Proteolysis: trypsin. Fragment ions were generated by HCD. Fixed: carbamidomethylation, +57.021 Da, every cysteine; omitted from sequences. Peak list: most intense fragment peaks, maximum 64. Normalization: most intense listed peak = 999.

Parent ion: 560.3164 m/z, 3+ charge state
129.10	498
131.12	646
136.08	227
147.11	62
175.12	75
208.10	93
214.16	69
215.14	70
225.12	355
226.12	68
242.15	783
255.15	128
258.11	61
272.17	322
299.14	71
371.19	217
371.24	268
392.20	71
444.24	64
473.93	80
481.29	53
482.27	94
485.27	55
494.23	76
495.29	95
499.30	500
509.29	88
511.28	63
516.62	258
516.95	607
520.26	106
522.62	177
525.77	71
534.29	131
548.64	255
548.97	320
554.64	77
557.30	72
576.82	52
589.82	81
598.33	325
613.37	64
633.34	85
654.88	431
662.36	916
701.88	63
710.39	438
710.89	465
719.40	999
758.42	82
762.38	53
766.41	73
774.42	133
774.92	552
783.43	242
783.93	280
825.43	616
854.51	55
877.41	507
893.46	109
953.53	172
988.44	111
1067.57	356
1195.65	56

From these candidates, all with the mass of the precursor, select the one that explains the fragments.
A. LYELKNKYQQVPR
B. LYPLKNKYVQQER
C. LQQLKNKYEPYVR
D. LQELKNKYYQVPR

LQELKNKYYQVPR, listed as D. The b and y ions that match come to 5 for A, 2 for B, 4 for C and 18 for D.

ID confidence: 99%
What each peak is:
175.12 → y1
272.17 → y2
371.24 → y3
499.30 → y4
662.36 → y5
825.43 → y6
953.53 → y7
1067.57 → y8
534.29 → y8(2+)
1195.65 → y9
598.33 → y9(2+)
654.88 → y10(2+)
719.40 → y11(2+)
783.43 → y12(2+)
522.62 → y12(3+)
242.15 → b2
371.19 → b3
854.51 → b7
509.29 → b8(2+)
255.15 → y2-17
481.29 → y4-18
482.27 → y4-17
525.77 → y8-17(2+)
589.82 → y9-17(2+)
710.39 → y11-18(2+)
710.89 → y11-17(2+)
774.42 → y12-18(2+)
774.92 → y12-17(2+)
225.12 → b2-17
214.16 → a2
554.64 → prec-17(3+)
258.11 → internal-QE
485.27 → internal-ELKN
136.08 → immonium Y
783.93 → y12(2+) 13C